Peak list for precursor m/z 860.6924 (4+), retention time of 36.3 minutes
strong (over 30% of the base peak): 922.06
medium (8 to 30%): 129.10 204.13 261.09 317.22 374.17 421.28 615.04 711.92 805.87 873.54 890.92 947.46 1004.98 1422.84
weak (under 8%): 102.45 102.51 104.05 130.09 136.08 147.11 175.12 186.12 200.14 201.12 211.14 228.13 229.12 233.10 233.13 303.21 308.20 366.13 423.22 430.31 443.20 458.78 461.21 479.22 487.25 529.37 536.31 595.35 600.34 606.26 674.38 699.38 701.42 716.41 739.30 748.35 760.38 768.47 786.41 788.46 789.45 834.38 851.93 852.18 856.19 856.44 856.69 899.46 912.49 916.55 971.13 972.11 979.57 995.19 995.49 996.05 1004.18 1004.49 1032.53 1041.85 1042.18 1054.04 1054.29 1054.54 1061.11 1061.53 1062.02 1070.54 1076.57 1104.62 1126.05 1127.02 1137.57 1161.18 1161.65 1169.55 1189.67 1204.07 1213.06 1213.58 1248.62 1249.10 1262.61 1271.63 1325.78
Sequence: GYRAEEAYRNLGDDGLIDLESSVKSGDVILGK, probability 0.99
Modifications: none
Formula: C148H239N41O53
Precursor mass error: +4.0 ppm
Share of listed intensity explained: 35%
Bond coverage: 18 of 31
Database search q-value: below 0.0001
Precursor neutral mass: 3438.740 Da
Order not fixed by the main ion series: G1-D13, G26-D27
Fragment assignments: 147.11 = y1 +K; 204.13 = y2 +G; 317.22 = y3 +L; 430.31 = y4 +I; 529.37 = y5 +V; 701.42 = y7 +GD; 788.46 = y8 +S; 916.55 = y9 +K; 458.78 = y9++; 1189.67 = y12 +SSV; 595.35 = y12++; 716.41 = y14++ +LE; 748.35 = b13++; 805.87 = b14++ +D; 834.38 = b15++ +G; 890.92 = b16++ +L; 947.46 = b17++ +I; 1004.98 = b18++ +D; 1061.53 = b19++ +L; 1126.05 = b20++ +E; 1169.55 = b21++ +S; 1213.06 = b22++ +S; 1262.61 = b23++ +V; 971.13 = b27+++; 1041.85 = b29+++ +VI; 129.10 = y1-H2O; 130.09 = y1-NH3; 186.12 = y2-H2O; 1204.07 = b22-H2O++; 856.19 = parent-H2O++++; 856.44 = parent-NH3++++; 136.08 = imm. Y; 856.69 = parent-NH3++++ M+1; 1042.18 = b29+++ M+1

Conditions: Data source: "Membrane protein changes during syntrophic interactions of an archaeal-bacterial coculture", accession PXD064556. Organisms in this study: Nitratidesulfovibrio vulgaris str. Hildenborough and Methanococcus maripaludis S2. Sample details: treatment: monoculture; material: whole cells; medium: CCMA medium, anaerobic, 37 °C; time: stationary phase. Digest: trypsin. The peptide ions were fragmented by HCD; the mass spectrometer was Orbitrap Exploris 480.